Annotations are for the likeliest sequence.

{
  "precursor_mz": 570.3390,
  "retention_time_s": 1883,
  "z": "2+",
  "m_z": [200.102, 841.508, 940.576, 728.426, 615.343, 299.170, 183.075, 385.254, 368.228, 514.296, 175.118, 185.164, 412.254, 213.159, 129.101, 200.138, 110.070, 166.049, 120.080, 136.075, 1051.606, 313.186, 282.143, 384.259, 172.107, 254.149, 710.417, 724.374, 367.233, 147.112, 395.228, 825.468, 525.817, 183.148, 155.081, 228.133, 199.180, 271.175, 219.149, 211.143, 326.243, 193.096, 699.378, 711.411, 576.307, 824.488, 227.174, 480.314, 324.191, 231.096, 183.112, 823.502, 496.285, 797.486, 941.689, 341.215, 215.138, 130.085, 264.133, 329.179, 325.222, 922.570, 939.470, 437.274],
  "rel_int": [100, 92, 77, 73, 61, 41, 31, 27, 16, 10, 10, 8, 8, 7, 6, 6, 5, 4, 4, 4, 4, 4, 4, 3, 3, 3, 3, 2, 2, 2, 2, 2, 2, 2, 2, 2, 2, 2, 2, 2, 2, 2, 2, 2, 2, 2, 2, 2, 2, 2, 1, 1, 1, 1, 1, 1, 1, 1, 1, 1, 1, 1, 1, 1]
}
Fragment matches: 175.12 is y_1 +R, 385.25 is y_3 +PI, 514.30 is y_4 +E, 615.34 is y_5 +T, 728.43 is y_6 +I, 841.51 is y_7 +L, 940.58 is y_8 +V, 200.10 is b_2 +AQ, 299.17 is b_3 +V, 412.25 is b_4 +L, 368.23 is y_3-NH3, 496.29 is y_4-H2O, 710.42 is y_6-H2O, 823.50 is y_7-H2O, 824.49 is y_7-NH3, 922.57 is y_8-H2O, 1051.61 is y_9-NH3, 525.82 is y_9-H2O++, 183.08 is b_2-NH3, 282.14 is b_3-NH3, 395.23 is b_4-NH3, 172.11 is a_2, 271.18 is a_3, 384.26 is a_4, 183.15 is int. PI-CO, 185.16 is int. VL-CO, 199.18 is int. LI-CO, 200.14 is int. QV-CO, 211.14 is int. PI, 213.16 is int. VL, 215.14 is int. IT, 227.17 is int. LI, 228.13 is int. QV, 231.10 is int. TE, 326.24 is int. VLI, 341.22 is int. QVL
Putative IDs:
1) AQVLITEPIR, 0.99
Chemical formula: C51H90N14O15 | Theoretical neutral mass: 1138.6710 Da | Bond coverage: 7 of 9 | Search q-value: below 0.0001 | Source protein: FAD dependent oxidoreductase (Fjoh_0635, A5FM96) | Location: 243-252 | Protein's organism: Flavobacterium johnsoniae

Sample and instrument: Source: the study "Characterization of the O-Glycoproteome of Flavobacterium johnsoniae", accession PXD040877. Taxon: Flavobacterium johnsoniae UW101. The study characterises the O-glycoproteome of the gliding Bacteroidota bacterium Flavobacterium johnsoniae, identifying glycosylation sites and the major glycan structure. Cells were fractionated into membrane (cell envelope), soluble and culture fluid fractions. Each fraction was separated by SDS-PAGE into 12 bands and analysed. Sample conditions: strain: UW101; material: soluble fraction; extract: SDS-PAGE gel bands, trypsin digest. Cleaved with trypsin. Recorded on Orbitrap Fusion Lumos.